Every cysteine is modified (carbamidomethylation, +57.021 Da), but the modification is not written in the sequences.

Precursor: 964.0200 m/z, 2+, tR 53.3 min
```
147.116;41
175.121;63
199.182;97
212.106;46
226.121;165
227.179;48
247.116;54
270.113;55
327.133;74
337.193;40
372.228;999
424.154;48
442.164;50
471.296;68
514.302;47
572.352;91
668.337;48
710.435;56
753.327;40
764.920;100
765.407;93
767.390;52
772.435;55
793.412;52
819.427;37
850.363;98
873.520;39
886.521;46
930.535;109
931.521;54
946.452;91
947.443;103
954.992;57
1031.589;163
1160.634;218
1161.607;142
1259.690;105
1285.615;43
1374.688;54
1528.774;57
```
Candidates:
1. LLN(deam)GPGDVETGTSITVPQK	90%
Mass error: +16.0 ppm; Intensity explained: 70%; Backbone bonds with an ion: 13 of 18; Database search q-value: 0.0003; Residues the ladder does not order: P5-G6, T12-I14, P17-Q18
Interpreted peaks: 372.228: y3, 1160.634: y11, 226.121: int PQ, 1031.589: y10, 930.535: y9, 1259.690: y12, 764.920: y15^2, 199.182: a2, 572.352: y5, 327.133: int N(deam)GPG, 471.296: y4, 954.992: p-18^2, 1528.774: y15, 270.113: int N(deam)GP, 1374.688: y13, 767.390: b8, 793.412: y16^2, 227.179: b2, 668.337: b7, 212.106: int GPG, 147.116: y1, 873.520: y8

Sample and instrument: organism=Homo sapiens. The digestion used trypsin. Acquired on Q Exactive with HCD.